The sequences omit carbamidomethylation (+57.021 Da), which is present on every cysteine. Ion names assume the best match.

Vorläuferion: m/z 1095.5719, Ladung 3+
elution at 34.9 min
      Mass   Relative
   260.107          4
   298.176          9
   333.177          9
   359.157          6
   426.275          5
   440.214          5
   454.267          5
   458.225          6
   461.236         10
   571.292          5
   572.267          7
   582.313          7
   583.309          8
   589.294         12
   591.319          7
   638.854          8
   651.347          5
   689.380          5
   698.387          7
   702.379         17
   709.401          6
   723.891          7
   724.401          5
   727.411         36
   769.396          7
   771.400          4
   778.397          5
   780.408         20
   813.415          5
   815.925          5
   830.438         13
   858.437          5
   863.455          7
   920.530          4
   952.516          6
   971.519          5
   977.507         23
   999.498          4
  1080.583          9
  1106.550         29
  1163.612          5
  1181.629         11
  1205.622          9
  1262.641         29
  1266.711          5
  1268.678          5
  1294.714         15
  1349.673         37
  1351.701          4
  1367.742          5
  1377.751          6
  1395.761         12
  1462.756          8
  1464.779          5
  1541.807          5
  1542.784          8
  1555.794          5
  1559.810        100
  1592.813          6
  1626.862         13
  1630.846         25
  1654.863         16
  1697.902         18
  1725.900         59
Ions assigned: y3 +GEK (333.18), y4 +Q (461.24), y5 +Q (589.29), y6 +L (702.38), y7 +Q (830.44), y8 +F (977.51), y9 +E (1106.55), y10 +V (1205.62), y11 +G (1262.64), y12 +S (1349.67), y13 +L (1462.76), y14 +P (1559.81), y14²⁺ (780.41), y15 +A (1630.85), y15²⁺ (815.93), b4 (359.16), b5 +V (458.23), b7 +LR (727.41), b10 +PGA (952.52), b12 +GA (1080.58), b13 +T (1181.63), b13²⁺ (591.32), b14 +L (1294.71), b15 +T (1395.76), b15²⁺ (698.39), b16 +C (1555.79), b16²⁺ (778.40), b17 +V (1654.86), b18 +A (1725.90), b18²⁺ (863.46), y5-NH3 (572.27), y7-NH3 (813.42), y14-H2O (1541.81), y14-NH3 (1542.78), y14-H2O²⁺ (771.40), b5-H2O (440.21), b7-H2O (709.40), b13-H2O (1163.61), b13-H2O²⁺ (582.31), b14-H2O²⁺ (638.85), b15-H2O (1377.75), b15-H2O²⁺ (689.38), b16-H2O²⁺ (769.40), a14 (1266.71), a17 (1626.86), a18 (1697.90), int. CV (260.11), int. PLS (298.18), int. PLSGV (454.27), int. PLSGVE (583.31)
What it could be:
- ESAAVLRPGAGATLTCVAPLSGVEFQLQQGEK, probability 99%
Formula: C142H234N40O47S; Calculated mass: 3283.6871 Da; Error: +2.1 ppm; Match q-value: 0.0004; Neutral mass: 3283.694 Da

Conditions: The material is from Ursus arctos arctos. Cleaved with trypsin. Which instrument and fragmentation? Q Exactive HF and HCD.